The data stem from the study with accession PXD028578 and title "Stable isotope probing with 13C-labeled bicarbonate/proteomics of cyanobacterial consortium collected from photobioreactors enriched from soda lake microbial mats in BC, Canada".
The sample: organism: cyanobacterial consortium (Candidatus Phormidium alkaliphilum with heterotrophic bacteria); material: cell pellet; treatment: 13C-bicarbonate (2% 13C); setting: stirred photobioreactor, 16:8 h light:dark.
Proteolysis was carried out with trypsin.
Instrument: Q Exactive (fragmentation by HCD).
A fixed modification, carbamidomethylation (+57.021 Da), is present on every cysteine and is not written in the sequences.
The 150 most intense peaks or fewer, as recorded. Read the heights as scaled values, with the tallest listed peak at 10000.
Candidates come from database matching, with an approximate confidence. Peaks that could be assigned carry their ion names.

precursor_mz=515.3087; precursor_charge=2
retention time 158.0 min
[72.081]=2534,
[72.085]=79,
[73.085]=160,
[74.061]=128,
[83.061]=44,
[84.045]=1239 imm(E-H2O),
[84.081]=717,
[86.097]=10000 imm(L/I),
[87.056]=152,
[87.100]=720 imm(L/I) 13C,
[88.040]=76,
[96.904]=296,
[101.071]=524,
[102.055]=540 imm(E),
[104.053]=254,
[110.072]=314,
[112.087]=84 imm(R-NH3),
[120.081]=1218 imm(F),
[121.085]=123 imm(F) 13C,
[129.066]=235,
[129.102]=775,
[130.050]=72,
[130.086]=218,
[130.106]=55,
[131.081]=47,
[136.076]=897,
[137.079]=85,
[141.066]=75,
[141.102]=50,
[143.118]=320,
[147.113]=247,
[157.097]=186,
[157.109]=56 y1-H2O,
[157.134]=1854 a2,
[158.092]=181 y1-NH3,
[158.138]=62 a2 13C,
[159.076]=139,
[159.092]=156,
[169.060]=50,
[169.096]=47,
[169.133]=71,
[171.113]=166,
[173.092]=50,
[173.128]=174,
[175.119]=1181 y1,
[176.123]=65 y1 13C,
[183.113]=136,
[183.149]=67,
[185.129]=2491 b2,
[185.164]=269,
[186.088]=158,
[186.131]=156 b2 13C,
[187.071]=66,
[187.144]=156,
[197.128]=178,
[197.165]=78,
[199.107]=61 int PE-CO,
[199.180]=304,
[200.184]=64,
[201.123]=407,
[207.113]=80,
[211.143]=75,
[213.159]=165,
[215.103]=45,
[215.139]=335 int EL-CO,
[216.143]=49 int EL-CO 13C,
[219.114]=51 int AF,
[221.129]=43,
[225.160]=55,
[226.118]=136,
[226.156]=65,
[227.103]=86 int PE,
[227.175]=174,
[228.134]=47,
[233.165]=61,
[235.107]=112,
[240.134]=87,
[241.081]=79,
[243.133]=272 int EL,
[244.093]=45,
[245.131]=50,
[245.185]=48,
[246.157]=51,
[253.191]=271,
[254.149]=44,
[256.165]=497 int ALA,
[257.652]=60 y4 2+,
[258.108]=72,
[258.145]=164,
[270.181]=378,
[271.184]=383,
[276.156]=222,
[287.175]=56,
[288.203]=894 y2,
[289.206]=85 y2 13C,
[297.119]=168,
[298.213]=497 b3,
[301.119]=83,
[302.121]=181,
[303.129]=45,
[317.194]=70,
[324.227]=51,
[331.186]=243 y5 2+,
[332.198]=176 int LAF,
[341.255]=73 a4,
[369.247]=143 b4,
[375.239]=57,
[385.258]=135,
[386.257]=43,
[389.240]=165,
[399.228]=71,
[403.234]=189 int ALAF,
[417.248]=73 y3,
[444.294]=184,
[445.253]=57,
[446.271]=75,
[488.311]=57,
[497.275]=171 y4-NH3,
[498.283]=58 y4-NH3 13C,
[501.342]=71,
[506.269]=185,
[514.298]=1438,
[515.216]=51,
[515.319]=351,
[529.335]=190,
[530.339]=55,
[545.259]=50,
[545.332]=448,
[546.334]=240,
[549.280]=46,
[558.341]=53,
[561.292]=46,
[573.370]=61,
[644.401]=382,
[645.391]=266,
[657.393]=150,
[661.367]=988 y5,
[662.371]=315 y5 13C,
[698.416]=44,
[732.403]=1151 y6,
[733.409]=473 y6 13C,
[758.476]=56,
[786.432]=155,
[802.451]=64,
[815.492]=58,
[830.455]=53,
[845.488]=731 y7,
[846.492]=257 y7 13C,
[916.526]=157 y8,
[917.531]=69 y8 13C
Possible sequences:
- IALAFPELR, 99%
Modifications: none | Elemental formula: C49H80N12O12 | Calculated monoisotopic mass: 1028.6019 Da | Precursor error: +1.0 ppm | Share of listed intensity explained: 58% | Bonds covered: 8 of 8 | Precursor neutral mass: 1028.603 Da | Stretches of unproven order: none